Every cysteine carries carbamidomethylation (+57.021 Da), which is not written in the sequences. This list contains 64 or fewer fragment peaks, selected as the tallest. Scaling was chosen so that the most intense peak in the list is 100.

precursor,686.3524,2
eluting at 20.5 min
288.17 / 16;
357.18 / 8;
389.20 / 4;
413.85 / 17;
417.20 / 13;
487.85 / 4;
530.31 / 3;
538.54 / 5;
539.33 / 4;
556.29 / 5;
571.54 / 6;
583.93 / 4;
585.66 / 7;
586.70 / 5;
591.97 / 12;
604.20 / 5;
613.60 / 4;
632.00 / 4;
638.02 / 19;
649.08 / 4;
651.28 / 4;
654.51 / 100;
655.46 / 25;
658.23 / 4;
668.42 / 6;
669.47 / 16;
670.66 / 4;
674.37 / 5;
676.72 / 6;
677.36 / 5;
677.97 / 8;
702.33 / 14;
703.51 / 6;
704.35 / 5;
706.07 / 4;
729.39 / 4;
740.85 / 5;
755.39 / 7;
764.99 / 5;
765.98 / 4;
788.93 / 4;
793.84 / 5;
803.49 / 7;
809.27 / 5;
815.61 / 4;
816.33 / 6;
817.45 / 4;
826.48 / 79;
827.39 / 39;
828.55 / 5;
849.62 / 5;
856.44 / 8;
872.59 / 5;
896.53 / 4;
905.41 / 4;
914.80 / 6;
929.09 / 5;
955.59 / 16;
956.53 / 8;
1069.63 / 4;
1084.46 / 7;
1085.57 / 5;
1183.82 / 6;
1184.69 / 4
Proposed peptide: (+42.01)-M(+15.99)NLEPPKSEIR
Posterior probability: 99%
Formula: C58H98N16O20S | Calculated mass: 1370.6864 Da | Mass error: +2.8 ppm | Explained intensity: 36% | Cleavages seen: 5 of 10 | Source protein: Rhodopsin-sensitive cGMP 3',5'-cyclic phosphodiesterase subunit gamma (Pde6g, A6HLC9) | Residues: 1-11 | Neutral mass: 1370.690 Da | Order taken from the database: N2-L3, P6-E9, I10-R11
Marked peaks: 288.17 (y(2)), 389.20 (a(3)), 413.85 (y(7)(2+)), 417.20 (b(3) or y(3)), 591.97 (y(10)(2+)), 677.36 (prec-H2O(2+)), 729.39 (y(6)), 826.48 (y(7)), 827.39 (y(7) iso1), 955.59 (y(8)), 956.53 (y(8) iso1), 1084.46 (b(9)), 1085.57 (b(9) iso1)

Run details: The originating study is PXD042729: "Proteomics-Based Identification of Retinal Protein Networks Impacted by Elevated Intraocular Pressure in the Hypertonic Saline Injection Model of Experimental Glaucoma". Taxonomy: Rattus norvegicus. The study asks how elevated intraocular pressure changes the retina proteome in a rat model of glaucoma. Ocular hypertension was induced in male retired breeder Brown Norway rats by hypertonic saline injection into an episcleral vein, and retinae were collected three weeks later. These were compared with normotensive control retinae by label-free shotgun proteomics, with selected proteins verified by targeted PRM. Retinal protein extraction, reduction, alkylation and trypsin digestion; nanoLC on a 15 cm EASY-Spray PepMap C18 column with a 2 h gradient; data-dependent CID MS/MS on an LTQ Orbitrap Velos Pro; two technical repeats per sample. Sample conditions: strain: Brown Norway; material: retina; health: ocular hypertension; treatment: hypertonic saline episcleral vein injection; time: 3 weeks after ocular hypertension. The proteins underwent trypsin digestion. Spectra from LTQ Orbitrap Velos. MS2 resolution: low (0.5 m/z tolerance).